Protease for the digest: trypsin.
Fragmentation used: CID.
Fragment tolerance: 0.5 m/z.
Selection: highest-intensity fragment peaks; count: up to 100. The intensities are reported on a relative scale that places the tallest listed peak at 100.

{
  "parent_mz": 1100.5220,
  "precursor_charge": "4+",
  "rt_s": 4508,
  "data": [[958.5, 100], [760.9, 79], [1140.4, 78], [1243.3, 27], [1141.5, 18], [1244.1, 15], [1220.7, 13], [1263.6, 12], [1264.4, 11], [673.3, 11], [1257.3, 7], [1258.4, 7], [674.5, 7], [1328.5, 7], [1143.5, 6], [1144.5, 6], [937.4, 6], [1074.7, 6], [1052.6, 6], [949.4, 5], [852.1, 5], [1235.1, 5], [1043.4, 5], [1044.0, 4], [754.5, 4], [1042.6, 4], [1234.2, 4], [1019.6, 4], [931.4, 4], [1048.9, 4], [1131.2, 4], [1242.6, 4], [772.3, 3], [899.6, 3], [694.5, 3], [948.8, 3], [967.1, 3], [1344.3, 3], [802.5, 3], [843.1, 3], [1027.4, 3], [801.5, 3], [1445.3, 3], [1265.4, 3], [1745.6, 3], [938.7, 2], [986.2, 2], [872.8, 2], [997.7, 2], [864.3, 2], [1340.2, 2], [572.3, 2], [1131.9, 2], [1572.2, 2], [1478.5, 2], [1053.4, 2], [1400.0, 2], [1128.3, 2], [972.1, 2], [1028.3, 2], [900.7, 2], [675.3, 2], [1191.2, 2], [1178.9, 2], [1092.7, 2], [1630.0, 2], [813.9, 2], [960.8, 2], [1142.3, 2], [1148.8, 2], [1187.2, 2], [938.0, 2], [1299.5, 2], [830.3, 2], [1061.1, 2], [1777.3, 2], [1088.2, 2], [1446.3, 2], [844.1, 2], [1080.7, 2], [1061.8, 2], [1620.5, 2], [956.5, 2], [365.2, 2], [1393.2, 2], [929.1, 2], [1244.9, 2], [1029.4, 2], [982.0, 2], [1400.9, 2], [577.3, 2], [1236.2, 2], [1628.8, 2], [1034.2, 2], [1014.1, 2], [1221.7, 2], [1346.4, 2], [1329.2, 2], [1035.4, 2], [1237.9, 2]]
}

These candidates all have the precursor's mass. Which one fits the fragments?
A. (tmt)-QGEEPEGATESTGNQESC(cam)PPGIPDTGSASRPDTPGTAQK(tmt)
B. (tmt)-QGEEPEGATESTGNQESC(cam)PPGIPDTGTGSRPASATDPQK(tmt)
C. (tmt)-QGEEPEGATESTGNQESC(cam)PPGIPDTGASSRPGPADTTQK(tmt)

Candidate A. Totals of matched b and y ions: 29 for A, 27 for B and 27 for C.

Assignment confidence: 0.99
Annotated peaks:
| m/z | ion |
|---|---|
| 673.3 | b4 |
| 760.9 | y21³⁺ |
| 931.4 | y7 |
| 1027.4 | b8 |
| 1028.3 | b8 iso1 |
| 1128.3 | b9 |
| 1140.4 | y21²⁺ |
| 1143.5 | y9 |
| 1243.3 | b22²⁺ or y35³⁺ |
| 1263.6 | y23²⁺ |